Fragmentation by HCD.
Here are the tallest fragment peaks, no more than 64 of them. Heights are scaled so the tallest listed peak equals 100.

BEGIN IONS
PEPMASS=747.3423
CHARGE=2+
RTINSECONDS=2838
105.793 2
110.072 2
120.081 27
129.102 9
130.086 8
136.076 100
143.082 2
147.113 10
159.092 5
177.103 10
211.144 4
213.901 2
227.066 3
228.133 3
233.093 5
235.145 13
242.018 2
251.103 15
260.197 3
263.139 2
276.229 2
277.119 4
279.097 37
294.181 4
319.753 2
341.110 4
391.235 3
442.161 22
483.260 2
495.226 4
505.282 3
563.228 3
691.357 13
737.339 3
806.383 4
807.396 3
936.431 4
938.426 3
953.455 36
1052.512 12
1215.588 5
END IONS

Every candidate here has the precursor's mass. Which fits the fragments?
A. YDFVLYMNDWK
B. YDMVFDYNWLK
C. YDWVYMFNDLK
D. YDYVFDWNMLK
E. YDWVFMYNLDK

YDYVFDWNMLK, choice D.

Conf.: 0.99
Identified fragments: 147.113 y1, 260.197 y2, 391.235 y3, 505.282 y4, 691.357 y5, 806.383 y6, 953.455 y7, 1052.512 y8, 1215.588 y9, 279.097 b2, 442.161 b3, 129.102 y1-H2O, 130.086 y1-NH3, 936.431 y7-NH3, 251.103 a2, 235.145 internal YV-CO, 263.139 internal YV, 563.228 internal FDWN, 120.081 imm(F), 136.076 imm(Y), 159.092 imm(W)